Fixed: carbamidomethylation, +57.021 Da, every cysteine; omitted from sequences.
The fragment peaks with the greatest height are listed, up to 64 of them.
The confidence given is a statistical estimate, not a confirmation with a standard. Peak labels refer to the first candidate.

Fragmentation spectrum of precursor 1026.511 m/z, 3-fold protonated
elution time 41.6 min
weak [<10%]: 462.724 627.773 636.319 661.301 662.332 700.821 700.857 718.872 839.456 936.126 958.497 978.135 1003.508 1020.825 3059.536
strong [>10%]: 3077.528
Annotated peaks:
700.821  y13²⁺
661.301  b6
662.332  b12²⁺
718.872  b13²⁺ +L
839.456  b15²⁺ +LK
1020.825  precursor-NH3³⁺
3077.528  precursor
Best candidate: ALSDHHVYLEGTLLKPNMVTAGHACSQK
Posterior probability: 60%
Competing matches: something unlisted, 40%
Observed mass: 3076.511 Da

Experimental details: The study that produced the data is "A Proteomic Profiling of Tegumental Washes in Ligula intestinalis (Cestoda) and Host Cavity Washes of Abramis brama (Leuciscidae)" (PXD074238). Sample conditions: extract: PBS wash with protease inhibitors. Protease for the digest: trypsin. Tandem mass spectra were obtained on timsTOF Pro.